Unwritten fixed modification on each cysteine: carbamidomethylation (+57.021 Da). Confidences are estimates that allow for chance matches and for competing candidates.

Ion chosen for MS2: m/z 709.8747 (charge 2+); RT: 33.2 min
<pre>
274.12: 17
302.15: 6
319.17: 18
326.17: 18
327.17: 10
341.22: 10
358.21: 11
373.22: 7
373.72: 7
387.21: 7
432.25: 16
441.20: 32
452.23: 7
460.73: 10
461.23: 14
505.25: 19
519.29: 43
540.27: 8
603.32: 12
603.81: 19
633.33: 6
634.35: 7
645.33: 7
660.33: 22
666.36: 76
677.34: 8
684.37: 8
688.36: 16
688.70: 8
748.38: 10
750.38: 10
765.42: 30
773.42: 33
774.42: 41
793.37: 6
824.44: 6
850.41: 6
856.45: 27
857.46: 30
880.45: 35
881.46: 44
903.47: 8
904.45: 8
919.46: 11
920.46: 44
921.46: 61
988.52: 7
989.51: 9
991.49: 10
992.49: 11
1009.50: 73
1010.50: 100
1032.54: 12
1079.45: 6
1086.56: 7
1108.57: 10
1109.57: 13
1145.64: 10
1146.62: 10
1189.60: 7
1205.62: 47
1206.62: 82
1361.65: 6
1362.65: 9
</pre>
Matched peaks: y8+ 919.46 | y9+ +I 1032.54 | y10+ +I 1145.64 | b2+ +IC 274.12 | b3+ +I 387.21
Candidate: ICIIDATWTGLR - high, 90%
Modifications: only the fixed ones; Elemental formula: C63H103N17O18S; Theoretical neutral mass: 1417.7388 Da; Precursor error: -2.8 ppm; Explained intensity: 4%; Cleavages seen: 3 of 11; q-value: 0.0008; Source protein: DUF3052 domain-containing protein (MXAN_5639, Q1D0P5); Taxon: Myxococcus xanthus; Stretches of unproven order: I1-C2, D5-R12

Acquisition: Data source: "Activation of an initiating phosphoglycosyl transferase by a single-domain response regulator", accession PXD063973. The sample was obtained from Myxococcus xanthus DK 1622. Sample details: strain: DK1622 background; material: cells. Proteins were cut into peptides with trypsin. Note that the data were acquired on Orbitrap Exploris 480 with HCD fragmentation.